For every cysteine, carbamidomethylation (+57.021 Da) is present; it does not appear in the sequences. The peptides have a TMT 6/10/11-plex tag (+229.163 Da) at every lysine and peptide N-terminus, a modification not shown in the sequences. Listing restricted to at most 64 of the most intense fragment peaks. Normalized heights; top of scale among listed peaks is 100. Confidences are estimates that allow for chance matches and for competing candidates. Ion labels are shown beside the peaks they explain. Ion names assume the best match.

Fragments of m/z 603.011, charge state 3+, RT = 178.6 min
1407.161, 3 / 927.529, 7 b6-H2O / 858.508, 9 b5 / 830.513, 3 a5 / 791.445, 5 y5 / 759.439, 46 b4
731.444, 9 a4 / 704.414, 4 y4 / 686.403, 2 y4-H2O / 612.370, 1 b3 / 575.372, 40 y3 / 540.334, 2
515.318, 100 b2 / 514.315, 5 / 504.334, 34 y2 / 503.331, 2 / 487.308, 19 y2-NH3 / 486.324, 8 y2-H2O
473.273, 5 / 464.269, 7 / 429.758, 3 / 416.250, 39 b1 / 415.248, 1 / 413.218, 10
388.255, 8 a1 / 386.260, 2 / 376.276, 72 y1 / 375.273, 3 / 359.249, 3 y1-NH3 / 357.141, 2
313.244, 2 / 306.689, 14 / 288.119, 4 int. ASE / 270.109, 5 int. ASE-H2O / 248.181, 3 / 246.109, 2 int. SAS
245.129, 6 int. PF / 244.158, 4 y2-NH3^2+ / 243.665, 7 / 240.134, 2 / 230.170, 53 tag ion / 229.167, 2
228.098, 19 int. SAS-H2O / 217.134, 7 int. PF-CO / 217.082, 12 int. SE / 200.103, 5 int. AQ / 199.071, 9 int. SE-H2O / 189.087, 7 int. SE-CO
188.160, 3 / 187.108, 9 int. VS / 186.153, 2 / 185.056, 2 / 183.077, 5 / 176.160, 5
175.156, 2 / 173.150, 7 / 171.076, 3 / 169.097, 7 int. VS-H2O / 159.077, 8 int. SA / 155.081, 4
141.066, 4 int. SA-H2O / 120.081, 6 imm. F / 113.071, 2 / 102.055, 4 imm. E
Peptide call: WVPFVSASEAQK [99%]
Modified residues: only the fixed ones
Chemical formula: C79[13C]8H133N17[15N]2O22
Theoretical neutral mass: 1806.0082 Da
Cleavages seen: 10 of 11
Precursor neutral mass: 1806.011 Da
Order not shown by the fragments: S6-A7

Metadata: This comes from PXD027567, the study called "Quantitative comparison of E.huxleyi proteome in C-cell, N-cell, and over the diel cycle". In terms of species, the sample is from Emiliania huxleyi. Proteins were cut into peptides with trypsin. Mass spectrometer Q Exactive HF, fragmentation HCD.